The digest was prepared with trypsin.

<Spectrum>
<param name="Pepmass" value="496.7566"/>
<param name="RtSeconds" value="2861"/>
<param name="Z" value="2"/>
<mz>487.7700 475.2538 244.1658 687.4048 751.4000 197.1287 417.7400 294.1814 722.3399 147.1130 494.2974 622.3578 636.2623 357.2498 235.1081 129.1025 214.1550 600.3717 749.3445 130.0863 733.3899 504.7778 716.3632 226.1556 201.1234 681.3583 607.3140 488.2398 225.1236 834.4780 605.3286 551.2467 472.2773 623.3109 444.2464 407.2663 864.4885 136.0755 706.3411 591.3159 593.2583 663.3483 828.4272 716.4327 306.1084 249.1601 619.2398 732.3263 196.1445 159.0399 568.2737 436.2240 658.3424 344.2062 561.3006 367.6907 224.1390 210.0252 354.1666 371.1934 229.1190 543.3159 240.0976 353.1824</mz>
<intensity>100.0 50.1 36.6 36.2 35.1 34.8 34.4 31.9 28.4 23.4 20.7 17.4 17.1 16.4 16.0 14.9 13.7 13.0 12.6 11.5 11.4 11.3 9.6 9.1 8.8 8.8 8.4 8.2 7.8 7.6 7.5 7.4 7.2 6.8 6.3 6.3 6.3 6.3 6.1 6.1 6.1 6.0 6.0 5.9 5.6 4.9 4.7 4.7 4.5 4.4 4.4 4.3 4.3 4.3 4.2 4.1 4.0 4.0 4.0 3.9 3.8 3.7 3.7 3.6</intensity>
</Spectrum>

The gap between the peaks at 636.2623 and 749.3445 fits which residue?
Spacing 113.0822 -> leucine or isoleucine (L/I), residue mass 113.0841.

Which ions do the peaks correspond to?
147.11 y1 +K
244.17 y2 +P
357.25 y3 +L
472.28 y4 +D
600.37 y5 +K
687.40 y6 +S
344.21 y6++
834.48 y7 +F
417.74 y7++
159.04 b1 +(carb)-D
306.11 b2 +F
636.26 b5 +SKD
749.34 b6 +L
129.10 y1-H2O
130.09 y1-NH3
226.16 y2-H2O
619.24 b5-NH3
732.33 b6-NH3
488.24 p-NH3++
444.25 int(SKDL)

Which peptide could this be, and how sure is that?
  (carb)-DFSKDLPK | high

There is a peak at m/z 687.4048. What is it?
The signal at m/z 687.4048 corresponds to y6, namely the last 6 residues (SKDLPK), charge 1+.